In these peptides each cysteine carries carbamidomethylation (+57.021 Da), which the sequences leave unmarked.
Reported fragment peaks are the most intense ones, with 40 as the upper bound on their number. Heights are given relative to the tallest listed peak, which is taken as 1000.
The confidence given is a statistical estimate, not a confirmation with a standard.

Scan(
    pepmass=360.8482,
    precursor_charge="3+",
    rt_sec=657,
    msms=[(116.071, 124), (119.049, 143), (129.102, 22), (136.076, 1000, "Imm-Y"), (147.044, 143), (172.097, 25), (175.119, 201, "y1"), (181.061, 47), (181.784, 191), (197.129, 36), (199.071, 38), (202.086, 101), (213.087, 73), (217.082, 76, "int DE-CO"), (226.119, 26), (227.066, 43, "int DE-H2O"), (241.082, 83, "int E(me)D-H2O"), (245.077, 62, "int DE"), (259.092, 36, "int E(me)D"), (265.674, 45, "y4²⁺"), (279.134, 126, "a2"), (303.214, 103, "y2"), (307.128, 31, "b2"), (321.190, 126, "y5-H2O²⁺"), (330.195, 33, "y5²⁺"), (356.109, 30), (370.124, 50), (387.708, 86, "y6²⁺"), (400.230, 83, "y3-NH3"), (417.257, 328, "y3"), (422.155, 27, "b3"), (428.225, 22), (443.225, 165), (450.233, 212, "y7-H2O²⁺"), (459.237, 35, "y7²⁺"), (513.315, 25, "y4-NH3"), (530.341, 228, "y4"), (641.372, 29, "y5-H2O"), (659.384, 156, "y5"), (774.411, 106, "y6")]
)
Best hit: YE(me)DEINKR
Estimated probability: 0.90
Molecular formula: C46H73N13O17
Precursor error: -1.8 ppm
Matched intensity: 73%
Backbone bonds with an ion: 7 of 7
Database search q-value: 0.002
Precursor neutral mass: 1079.523 Da
Order not fixed by the main ion series: none

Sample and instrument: Peptides were generated by digestion with trypsin. Mass spectrometer used: Orbitrap Exploris 240.